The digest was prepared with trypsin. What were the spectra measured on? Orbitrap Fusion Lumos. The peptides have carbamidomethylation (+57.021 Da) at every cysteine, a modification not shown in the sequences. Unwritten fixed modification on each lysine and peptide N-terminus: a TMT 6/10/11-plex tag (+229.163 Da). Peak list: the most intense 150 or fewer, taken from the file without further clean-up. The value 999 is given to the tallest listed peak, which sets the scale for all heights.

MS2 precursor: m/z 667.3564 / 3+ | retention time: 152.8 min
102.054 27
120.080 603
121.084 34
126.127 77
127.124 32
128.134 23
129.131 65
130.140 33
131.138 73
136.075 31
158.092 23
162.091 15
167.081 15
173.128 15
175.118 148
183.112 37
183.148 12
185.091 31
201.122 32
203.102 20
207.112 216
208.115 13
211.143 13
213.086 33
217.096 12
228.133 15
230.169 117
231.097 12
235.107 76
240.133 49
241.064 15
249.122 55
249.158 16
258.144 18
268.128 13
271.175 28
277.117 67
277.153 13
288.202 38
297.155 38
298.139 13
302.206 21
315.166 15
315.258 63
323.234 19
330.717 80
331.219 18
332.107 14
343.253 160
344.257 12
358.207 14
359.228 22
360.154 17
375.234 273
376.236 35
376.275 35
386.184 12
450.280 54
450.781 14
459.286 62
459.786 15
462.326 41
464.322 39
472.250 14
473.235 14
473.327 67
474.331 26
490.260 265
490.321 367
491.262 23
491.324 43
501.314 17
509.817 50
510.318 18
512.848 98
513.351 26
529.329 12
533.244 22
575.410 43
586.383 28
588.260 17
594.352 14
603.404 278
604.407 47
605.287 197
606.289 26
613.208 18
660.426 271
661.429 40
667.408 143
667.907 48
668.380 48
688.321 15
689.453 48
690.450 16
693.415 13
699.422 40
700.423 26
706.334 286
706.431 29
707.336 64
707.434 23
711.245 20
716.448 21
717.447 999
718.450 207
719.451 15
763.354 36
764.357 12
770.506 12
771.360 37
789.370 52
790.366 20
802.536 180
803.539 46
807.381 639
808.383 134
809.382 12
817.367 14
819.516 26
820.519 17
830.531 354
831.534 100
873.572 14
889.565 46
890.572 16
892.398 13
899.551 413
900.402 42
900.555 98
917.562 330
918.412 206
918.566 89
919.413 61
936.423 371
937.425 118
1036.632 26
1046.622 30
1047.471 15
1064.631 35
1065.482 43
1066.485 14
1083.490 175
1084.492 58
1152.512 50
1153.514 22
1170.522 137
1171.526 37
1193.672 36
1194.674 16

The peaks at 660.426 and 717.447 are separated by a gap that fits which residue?
Observed difference: 57.021. Matching residue: glycine (G). Residue mass: 57.021.

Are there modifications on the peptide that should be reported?
No modifications to list.

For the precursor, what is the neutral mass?
Mass (neutral) 1999.047 Da, computed as (m/z − 1.00728) × 3.

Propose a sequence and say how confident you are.
LFIGGLSFETTDDSLR - almost certain

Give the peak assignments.
| m/z | ion |
|---|---|
| 175.118 | y1 |
| 288.202 | y2 |
| 375.234 | y3 |
| 490.260 | y4 |
| 605.287 | y5 |
| 706.334 | y6 |
| 807.381 | y7 |
| 936.423 | y8 |
| 1083.490 | y9 |
| 1170.522 | y10 |
| 343.253 | b1 |
| 490.321 | b2 |
| 603.404 | b3 |
| 660.426 | b4 |
| 717.447 | b5 |
| 830.531 | b6 |
| 917.562 | b7 |
| 1064.631 | b8 |
| 1193.672 | b9 |
| 158.092 | y1-17 |
| 271.175 | y2-17 |
| 358.207 | y3-17 |
| 472.250 | y4-18 |
| 473.235 | y4-17 |
| 588.260 | y5-17 |
| 688.321 | y6-18 |
| 789.370 | y7-18 |
| 918.412 | y8-18 |
| 1065.482 | y9-18 |
| 533.244 | y9-18^2 |
| 1152.512 | y10-18 |
| 899.551 | b7-18 |
| 1046.622 | b8-18 |
| 315.258 | a1 |
| 462.326 | a2 |
| 575.410 | a3 |
| 689.453 | a5 |
| 802.536 | a6 |
| 889.565 | a7 |
| 1036.632 | a8 |
| 173.128 | int(LS-28) |
| 183.112 | int(LS-18) |
| 185.091 | int(TT-18) |
| 201.122 | int(LS) |
| 203.102 | int(TT) |
| 207.112 | int(SF-28) |
| 213.086 | int(ET-18) |
| 217.096 | int(SF-18) |
| 228.133 | int(IGG) |
| 231.097 | int(ET) |
| 235.107 | int(SF) |
| 240.133 | int(GLS-18) |
| 249.122 | int(FE-28) |
| 258.144 | int(GLS) |
| 277.117 | int(FE) |
| 315.166 | int(GGLS) |
| 332.107 | int(TDD) |
| 102.054 | imm E |
| 120.080 | imm F |
| 230.169 | intact tag |
| 126.127 | tag reporter |
| 127.124 | tag reporter |
| 128.134 | tag reporter |
| 129.131 | tag reporter |
| 130.140 | tag reporter |
| 131.138 | tag reporter |
| 121.084 | imm F+i |
| 208.115 | int(SF-28)+i |
| 344.257 | b1+i |
| 376.236 | y3+i |
| 491.262 | y4+i |
| 491.324 | b2+i |
| 604.407 | b3+i |
| 606.289 | y5+i |
| 661.429 | b4+i |
| 690.450 | a5+i |
| 707.336 | y6+i |
| 718.450 | b5+i |
| 719.451 | b5+2i |
| 803.539 | a6+i |
| 808.383 | y7+i |
| 809.382 | y7+2i |
| 831.534 | b6+i |
| 890.572 | a7+i |
| 900.555 | b7-18+i |
| 918.566 | b7+i |
| 919.413 | y8-18+i |
| 937.425 | y8+i |
| 1066.485 | y9-18+i |
| 1084.492 | y9+i |
| 1153.514 | y10-18+i |
| 1171.526 | y10+i |
| 1194.674 | b9+i |